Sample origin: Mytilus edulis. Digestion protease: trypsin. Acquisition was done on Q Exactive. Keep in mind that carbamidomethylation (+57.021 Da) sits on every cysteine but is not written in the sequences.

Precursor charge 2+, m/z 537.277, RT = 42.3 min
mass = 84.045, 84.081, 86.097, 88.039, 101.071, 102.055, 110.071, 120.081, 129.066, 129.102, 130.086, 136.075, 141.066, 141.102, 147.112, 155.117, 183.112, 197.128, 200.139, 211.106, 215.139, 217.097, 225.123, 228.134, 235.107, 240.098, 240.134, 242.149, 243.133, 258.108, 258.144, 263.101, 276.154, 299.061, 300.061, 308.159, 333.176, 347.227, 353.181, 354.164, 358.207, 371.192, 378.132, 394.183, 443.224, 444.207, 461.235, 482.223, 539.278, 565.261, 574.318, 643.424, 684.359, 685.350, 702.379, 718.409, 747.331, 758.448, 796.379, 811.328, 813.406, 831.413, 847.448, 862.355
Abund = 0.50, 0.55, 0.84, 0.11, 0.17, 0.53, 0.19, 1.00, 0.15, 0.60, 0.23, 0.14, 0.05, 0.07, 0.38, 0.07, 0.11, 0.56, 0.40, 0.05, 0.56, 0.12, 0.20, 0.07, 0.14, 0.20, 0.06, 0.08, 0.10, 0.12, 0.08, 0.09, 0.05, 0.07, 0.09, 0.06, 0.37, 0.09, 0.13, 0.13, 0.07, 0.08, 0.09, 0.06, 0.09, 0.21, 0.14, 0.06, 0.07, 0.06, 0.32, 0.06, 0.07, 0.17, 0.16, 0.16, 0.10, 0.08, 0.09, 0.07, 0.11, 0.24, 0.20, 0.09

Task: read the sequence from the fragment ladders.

For precursor m/z 537.277 and charge 2+: neutral mass 1072.539 Da.

Take water plus a proton (19.018) as the start and read the y series from the C-terminus:
y1 147.112: +128.094 = K
y2 276.154: +129.042 = E
y3 333.176: +57.022 = G
y4 461.235: +128.059 = Q
y5 574.318: +113.083 = L/I
y6 702.379: +128.061 = Q
y7 831.413: +129.034 = E
Subtracting the last y ion from MH+: 242.13 = possibly E + L/I, or K + N

Sequence with mass gaps: {242.13}EQLQGEK. L is written for L/I.

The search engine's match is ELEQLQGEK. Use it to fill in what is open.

- EL: calculated 242.127, observed 242.13
The peptide's calculated mass is 1072.540 Da.

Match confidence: 99%
Labelled peaks:
  147.112 y1
  276.154 y2
  333.176 y3
  461.235 y4
  574.318 y5
  702.379 y6
  831.413 y7
  243.133 b2
  129.102 y1-H2O
  130.086 y1-NH3
  258.144 y2-H2O
  443.224 y4-H2O
  444.207 y4-NH3
  684.359 y6-H2O
  685.350 y6-NH3
  813.406 y7-H2O
  225.123 b2-H2O
  354.164 b3-H2O
  482.223 b4-H2O
  102.055 a1
  215.139 a2
  240.098 internal-EQ-H2O
  242.149 internal-QL
  258.108 internal-EQ
  353.181 internal-LEQ-H2O
  371.192 internal-LEQ
  84.045 imm. E-H2O
  84.081 imm. K-NH3
  86.097 imm. L/I
  101.071 imm. Q